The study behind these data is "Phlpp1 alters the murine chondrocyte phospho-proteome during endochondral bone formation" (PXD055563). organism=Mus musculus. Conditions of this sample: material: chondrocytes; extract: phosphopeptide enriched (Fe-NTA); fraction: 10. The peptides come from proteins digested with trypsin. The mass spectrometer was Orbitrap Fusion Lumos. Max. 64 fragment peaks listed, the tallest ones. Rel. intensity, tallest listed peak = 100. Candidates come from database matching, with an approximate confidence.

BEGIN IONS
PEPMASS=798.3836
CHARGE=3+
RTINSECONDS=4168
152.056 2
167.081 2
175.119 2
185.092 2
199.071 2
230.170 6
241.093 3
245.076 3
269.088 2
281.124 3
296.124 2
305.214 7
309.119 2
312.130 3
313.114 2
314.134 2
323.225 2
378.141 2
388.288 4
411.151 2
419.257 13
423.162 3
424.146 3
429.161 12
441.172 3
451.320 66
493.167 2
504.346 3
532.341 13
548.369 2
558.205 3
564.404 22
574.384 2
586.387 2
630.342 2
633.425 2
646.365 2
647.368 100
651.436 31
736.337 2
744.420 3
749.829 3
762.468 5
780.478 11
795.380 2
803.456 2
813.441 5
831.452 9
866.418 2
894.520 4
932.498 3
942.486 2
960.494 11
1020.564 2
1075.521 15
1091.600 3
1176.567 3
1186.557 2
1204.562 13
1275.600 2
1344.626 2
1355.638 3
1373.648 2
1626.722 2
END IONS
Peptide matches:
  (tmtpro)-NLDPSEDEAS(ph)GNESIK(tmtpro) - 0.99
Error: -0.1 ppm | Backbone bonds with an ion: 14 of 15 | Source protein: Centromere protein U (Cenpu, Q8C4M7) | Position in protein: 102-117 | Order not shown by the fragments: S10-G11
Peaks accounted for:
167.081 → PS-H2O internal
185.092 → PS internal
245.076 → ED internal
296.124 → PSE-H2O internal
305.214 → tag ion
314.134 → PSE internal
419.257 → b1+
429.161 → DPSE internal
451.320 → y1+
504.346 → a2+
532.341 → b2+
558.205 → PSEDE internal
564.404 → y2+
630.342 → b3-NH3+
633.425 → y3-H2O+
647.368 → b3+
651.436 → y3+
744.420 → b4+
762.468 → y4-H2O+
780.478 → y4+
803.456 → a5+
813.441 → b5-H2O+
831.452 → b5+
894.520 → y5+
932.498 → a6+
942.486 → b6-H2O+
960.494 → b6+
1020.564 → y7-H3PO4+
1075.521 → b7+
1091.600 → y8-H3PO4+
1176.567 → a8+
1186.557 → b8-H2O+
1204.562 → b8+
1275.600 → b9+
1344.626 → b10-H3PO4+